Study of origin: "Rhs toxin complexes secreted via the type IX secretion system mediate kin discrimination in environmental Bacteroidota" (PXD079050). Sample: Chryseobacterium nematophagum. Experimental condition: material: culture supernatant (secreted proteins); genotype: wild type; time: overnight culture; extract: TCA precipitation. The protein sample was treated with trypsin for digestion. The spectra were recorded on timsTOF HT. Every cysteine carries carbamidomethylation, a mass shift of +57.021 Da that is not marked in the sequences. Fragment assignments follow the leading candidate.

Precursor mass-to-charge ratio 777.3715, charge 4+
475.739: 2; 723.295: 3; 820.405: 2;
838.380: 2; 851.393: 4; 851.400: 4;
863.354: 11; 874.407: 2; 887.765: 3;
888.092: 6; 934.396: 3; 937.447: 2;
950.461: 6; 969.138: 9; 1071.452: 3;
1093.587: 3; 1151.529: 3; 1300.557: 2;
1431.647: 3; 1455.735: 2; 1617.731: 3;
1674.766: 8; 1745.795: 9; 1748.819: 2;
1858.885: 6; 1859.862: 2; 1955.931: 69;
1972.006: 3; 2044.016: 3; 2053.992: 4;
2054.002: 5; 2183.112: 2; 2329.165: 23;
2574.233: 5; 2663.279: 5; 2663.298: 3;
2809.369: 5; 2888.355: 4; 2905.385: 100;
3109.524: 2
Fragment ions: y7 863.354, y8 934.396, y9 1071.452, y14 1617.731, y15 1674.766, y16 1745.795, y17 1858.885, y18 1955.931, y20 2183.112, y22+++ 820.405, y23 2574.233, y24+++ 887.765, y26 2905.385, y26+++ 969.138, b10 1151.529, y26-NH3 2888.355, int. PFSDFE 723.295, y24+++ 13C 888.092
Sequence: SNPFSDFEKVPLAGNAFITHAPDNCTEK
Assignment confidence: highly likely
Chemical formula: C137H204N36O45S
Calculated monoisotopic mass: 3105.4502 Da
Error: +2.2 ppm
From protein: DUF3472 domain-containing protein (D1632_14290, A0A3M7LB49)
Organism: Chryseobacterium nematophagum